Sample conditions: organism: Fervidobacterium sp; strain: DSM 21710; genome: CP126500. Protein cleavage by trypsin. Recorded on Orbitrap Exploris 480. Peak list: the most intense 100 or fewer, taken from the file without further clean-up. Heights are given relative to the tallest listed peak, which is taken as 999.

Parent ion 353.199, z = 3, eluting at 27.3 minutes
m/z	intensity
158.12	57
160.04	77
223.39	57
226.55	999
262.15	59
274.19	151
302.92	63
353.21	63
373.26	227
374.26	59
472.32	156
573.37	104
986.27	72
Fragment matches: y2 (274.19), y3 (373.26), y4 (472.32), y5 (573.37), y3 13C (374.26)
Peptide matches: {"M[Oxidation]SHITVVVR": "near certain, 98%"}
Elemental formula: C45H80N14O13S; Bond coverage: 4 of 8; Protein: Large ribosomal subunit protein uL22 (rplV, A0A172T0T9); Position in protein: 128-136; Measured neutral mass: 1056.575 Da; Residues the ladder does not order: M1-I4, V8-R9